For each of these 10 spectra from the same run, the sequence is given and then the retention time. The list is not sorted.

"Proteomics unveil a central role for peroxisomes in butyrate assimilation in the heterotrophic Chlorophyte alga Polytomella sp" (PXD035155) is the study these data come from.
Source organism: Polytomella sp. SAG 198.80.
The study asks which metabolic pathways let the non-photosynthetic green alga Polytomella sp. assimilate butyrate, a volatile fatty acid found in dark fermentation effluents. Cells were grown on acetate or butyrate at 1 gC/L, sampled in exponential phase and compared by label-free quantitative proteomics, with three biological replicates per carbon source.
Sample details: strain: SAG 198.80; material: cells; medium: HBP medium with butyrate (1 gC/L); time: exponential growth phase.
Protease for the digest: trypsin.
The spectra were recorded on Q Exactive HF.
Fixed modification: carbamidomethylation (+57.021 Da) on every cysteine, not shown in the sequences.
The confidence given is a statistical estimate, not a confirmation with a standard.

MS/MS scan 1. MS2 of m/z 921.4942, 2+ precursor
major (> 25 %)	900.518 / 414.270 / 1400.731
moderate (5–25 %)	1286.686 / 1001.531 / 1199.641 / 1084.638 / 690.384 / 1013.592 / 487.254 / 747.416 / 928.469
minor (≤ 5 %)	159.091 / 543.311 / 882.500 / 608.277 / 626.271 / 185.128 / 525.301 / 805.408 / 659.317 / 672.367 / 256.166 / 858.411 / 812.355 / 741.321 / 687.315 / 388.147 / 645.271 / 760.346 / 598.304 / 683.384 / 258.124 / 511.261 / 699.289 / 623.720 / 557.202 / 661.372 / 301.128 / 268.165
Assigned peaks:
| m/z | ion |
|---|---|
| 159.091 | imm W |
| 185.128 | b2 |
| 256.166 | b3 |
| 258.124 | int. AW |
| 268.165 | int. PGL |
| 301.128 | int. WN |
| 388.147 | int. NSDA |
| 414.270 | y4 |
| 487.254 | int. PIFE |
| 525.301 | y5-H2O |
| 543.311 | y5 |
| 672.367 | y6-H2O |
| 690.384 | y6 |
| 741.321 | b7-NH3 |
| 812.355 | b8-NH3 |
| 882.500 | y8-H2O |
| 900.518 | y8 |
| 1013.592 | y9 |
| 1084.638 | y10 |
| 1286.686 | y12 |
| 1400.731 | y13 |
Putative peptide: IAAWNSDALPIFEPGLK - near certain
Retention time: 53.2 min

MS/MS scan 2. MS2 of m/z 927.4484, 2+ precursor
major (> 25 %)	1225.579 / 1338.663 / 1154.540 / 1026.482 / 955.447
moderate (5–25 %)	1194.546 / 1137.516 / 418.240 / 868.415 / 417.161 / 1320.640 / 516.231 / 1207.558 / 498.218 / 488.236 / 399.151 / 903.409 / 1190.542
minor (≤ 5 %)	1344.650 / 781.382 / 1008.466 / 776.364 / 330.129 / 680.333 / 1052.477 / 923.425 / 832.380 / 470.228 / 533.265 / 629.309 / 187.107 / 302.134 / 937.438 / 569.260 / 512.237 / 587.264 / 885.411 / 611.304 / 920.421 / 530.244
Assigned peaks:
| m/z | ion |
|---|---|
| 187.107 | b2 |
| 302.134 | b3 |
| 330.129 | int. VDD |
| 399.151 | b4-H2O |
| 417.161 | b4 |
| 418.240 | y4 |
| 488.236 | a5 |
| 498.218 | b5-H2O |
| 516.231 | b5 |
| 533.265 | y5 |
| 569.260 | y11-NH3 2+ |
| 611.304 | b6-H2O |
| 629.309 | b6 |
| 680.333 | y6 |
| 781.382 | y7 |
| 868.415 | y8 |
| 937.438 | y9-H2O |
| 955.447 | y9 |
| 1008.466 | y10-H2O |
| 1026.482 | y10 |
| 1137.516 | y11-NH3 |
| 1154.540 | y11 |
| 1207.558 | y12-H2O |
| 1225.579 | y12 |
| 1320.640 | y13-H2O |
| 1338.663 | y13 |
Putative peptide: SVDDVIAQASSTFDSGVR - near certain
Retention time: 44.6 min

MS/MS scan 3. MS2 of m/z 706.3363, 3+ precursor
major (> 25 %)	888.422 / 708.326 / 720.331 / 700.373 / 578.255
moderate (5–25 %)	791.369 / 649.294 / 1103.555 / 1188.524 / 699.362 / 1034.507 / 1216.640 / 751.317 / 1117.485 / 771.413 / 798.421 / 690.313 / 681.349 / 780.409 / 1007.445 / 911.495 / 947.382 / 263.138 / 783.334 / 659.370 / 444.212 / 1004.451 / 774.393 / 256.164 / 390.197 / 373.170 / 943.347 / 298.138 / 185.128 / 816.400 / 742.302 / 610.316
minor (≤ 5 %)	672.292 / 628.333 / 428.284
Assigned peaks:
| m/z | ion |
|---|---|
| 185.128 | b2 |
| 256.164 | b3 |
| 373.170 | y3-NH3 |
| 390.197 | y3 |
| 578.255 | y5 |
| 610.316 | b7-H2O |
| 628.333 | b7 |
| 649.294 | y6 |
| 681.349 | b8-H2O |
| 699.362 | b8 |
| 720.331 | y7 |
| 780.409 | b9-H2O |
| 791.369 | y8 |
| 798.421 | b9 |
| 888.422 | y9 |
| 1117.485 | y11 |
| 1188.524 | y12 |
Putative peptide: ALAAATEAVMANDPAAAGMNEK - near certain
Retention time: 30.3 min

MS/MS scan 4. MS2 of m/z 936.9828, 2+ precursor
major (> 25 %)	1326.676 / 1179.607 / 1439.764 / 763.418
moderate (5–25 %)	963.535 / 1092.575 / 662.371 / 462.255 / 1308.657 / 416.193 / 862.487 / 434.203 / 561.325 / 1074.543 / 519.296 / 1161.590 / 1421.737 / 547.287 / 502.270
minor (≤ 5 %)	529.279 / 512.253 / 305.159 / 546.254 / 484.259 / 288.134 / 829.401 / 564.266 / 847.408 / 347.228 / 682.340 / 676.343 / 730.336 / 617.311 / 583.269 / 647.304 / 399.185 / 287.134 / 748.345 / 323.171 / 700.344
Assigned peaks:
| m/z | ion |
|---|---|
| 287.134 | int. GTQ |
| 288.134 | b3-H2O |
| 347.228 | y3 |
| 416.193 | b4-H2O |
| 434.203 | b4 |
| 462.255 | y4 |
| 519.296 | a5 |
| 529.279 | b5-H2O |
| 547.287 | b5 |
| 561.325 | y5 |
| 662.371 | y6 |
| 676.343 | b6-H2O |
| 763.418 | y7 |
| 862.487 | y8 |
| 963.535 | y9 |
| 1092.575 | y10 |
| 1161.590 | y11-H2O |
| 1179.607 | y11 |
| 1308.657 | y12-H2O |
| 1326.676 | y12 |
| 1421.737 | y13-H2O |
| 1439.764 | y13 |
Putative peptide: FGTQIFSETVTTVDLSK - near certain
Retention time: 44.6 min

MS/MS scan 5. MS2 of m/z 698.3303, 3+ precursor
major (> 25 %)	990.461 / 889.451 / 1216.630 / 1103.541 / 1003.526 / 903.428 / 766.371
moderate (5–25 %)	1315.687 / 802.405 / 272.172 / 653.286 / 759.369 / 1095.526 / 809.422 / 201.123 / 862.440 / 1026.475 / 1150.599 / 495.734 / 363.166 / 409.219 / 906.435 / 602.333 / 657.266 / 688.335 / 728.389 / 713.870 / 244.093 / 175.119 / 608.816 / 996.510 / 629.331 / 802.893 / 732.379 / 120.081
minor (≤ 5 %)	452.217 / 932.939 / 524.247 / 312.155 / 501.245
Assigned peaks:
| m/z | ion |
|---|---|
| 175.119 | y1 |
| 201.123 | a2 |
| 312.155 | b3-H2O |
| 409.219 | y3 |
| 452.217 | y7 2+ |
| 495.734 | y8 2+ |
| 501.245 | int. CQVL |
| 524.247 | y4 |
| 608.816 | y10 2+ |
| 653.286 | y5 |
| 713.870 | y12-NH3 2+ |
| 766.371 | y6 |
| 802.405 | y13 2+ |
| 903.428 | y7 |
| 932.939 | y15 2+ |
| 990.461 | y8 |
| 1216.630 | y10 |
| 1315.687 | y11 |
Putative peptide: EVTCCQVLISHLEDAYR - near certain
Retention time: 40.4 min

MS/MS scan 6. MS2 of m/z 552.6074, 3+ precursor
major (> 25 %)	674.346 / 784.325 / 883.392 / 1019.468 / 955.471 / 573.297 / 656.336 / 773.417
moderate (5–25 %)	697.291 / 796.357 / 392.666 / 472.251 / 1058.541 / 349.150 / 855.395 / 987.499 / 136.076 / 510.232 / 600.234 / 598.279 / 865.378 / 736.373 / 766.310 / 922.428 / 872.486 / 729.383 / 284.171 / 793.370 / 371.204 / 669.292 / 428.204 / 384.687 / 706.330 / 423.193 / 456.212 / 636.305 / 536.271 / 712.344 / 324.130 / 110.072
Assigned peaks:
| m/z | ion |
|---|---|
| 110.072 | imm H |
| 284.171 | y2 |
| 324.130 | int. HAD |
| 371.204 | y3 |
| 392.666 | b7 2+ |
| 472.251 | y4 |
| 573.297 | y5 |
| 656.336 | y6-H2O |
| 669.292 | b6 |
| 674.346 | y6 |
| 697.291 | int. PFEHAD |
| 736.373 | y13 2+ |
| 766.310 | b7-H2O |
| 773.417 | y7 |
| 784.325 | b7 |
| 855.395 | a8 |
| 865.378 | b8-H2O |
| 872.486 | y8 |
| 883.392 | b8 |
| 987.499 | y9 |
| 1058.541 | y10 |
Putative peptide: SPFEHADVVTTTSHK - near certain
Retention time: 11.8 min

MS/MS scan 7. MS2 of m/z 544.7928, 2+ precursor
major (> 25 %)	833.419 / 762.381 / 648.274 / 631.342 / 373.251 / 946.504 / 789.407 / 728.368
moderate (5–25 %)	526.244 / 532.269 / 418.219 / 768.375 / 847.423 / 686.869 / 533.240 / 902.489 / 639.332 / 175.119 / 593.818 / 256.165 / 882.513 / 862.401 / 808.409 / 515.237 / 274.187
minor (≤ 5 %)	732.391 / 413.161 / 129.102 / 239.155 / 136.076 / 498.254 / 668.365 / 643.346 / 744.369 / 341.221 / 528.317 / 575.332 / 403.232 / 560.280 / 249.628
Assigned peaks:
| m/z | ion |
|---|---|
| 175.119 | y1 |
| 256.165 | b3 |
| 274.187 | y2 |
| 403.232 | y3 |
| 532.269 | y4 |
| 631.342 | y5 |
| 744.369 | y6-H2O |
| 762.381 | y6 |
| 833.419 | y7 |
| 946.504 | y8 |
Putative peptide: AALAMVEEVR - near certain
Retention time: 24.6 min

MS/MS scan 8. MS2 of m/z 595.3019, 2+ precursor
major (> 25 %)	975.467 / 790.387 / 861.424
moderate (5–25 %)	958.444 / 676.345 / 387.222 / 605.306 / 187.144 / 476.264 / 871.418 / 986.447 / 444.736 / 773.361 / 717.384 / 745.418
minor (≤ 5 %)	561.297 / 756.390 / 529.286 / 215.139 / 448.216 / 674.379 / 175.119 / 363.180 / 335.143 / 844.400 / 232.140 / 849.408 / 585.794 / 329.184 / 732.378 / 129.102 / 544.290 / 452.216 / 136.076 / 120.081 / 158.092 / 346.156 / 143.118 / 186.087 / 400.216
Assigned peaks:
| m/z | ion |
|---|---|
| 158.092 | y1-NH3 |
| 175.119 | y1 |
| 186.087 | int. NA |
| 187.144 | a2 |
| 215.139 | b2 |
| 232.140 | y2 |
| 329.184 | b3 |
| 346.156 | y3-NH3 |
| 363.180 | y3 |
| 400.216 | b4 |
| 476.264 | y4 |
| 605.306 | y5 |
| 676.345 | y6 |
| 773.361 | y7-NH3 |
| 790.387 | y7 |
| 844.400 | y8-NH3 |
| 861.424 | y8 |
| 958.444 | y9-NH3 |
| 975.467 | y9 |
Putative peptide: TLNANAEIMGR - near certain
Retention time: 17.1 min

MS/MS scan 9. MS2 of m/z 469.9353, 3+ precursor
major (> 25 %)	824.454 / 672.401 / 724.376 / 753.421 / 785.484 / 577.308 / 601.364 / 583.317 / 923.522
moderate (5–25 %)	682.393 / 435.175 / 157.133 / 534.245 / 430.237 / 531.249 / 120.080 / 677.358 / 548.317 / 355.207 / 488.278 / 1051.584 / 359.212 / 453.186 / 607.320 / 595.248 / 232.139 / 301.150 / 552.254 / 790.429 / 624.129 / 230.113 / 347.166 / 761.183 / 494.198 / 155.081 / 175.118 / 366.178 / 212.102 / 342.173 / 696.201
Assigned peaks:
| m/z | ion |
|---|---|
| 157.133 | a2 |
| 212.102 | int. ATG-H2O |
| 230.113 | int. ATG |
| 301.150 | int. ATGA |
| 355.207 | y3 |
| 366.178 | int. IDH |
| 583.317 | y5 |
| 753.421 | y7 |
| 824.454 | y8 |
| 923.522 | y9 |
| 1051.584 | y11 |
Putative peptide: AIATGAVAAVIDHAK - near certain
Retention time: 29.4 min

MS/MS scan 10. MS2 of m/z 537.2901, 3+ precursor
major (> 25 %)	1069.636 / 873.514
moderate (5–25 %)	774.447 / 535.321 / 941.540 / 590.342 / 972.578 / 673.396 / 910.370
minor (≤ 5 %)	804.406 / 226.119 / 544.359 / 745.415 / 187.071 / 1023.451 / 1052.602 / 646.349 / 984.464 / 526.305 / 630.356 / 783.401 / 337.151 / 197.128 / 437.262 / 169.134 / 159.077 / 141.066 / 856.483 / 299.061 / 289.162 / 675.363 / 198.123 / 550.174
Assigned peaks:
| m/z | ion |
|---|---|
| 159.077 | a2 |
| 169.134 | int. PV-CO |
| 187.071 | b2 |
| 197.128 | int. PV |
| 198.123 | int. PQ-CO |
| 226.119 | int. PQ |
| 437.262 | y7 2+ |
| 535.321 | y9 2+ |
| 544.359 | y4 |
| 590.342 | y10-H2O 2+ |
| 673.396 | y5 |
| 774.447 | y6 |
| 856.483 | y7-NH3 |
| 873.514 | y7 |
| 972.578 | y8 |
| 1052.602 | y9-NH3 |
| 1069.636 | y9 |
Putative peptide: ADEPQPVVTEQIRK - near certain
Retention time: 12.5 min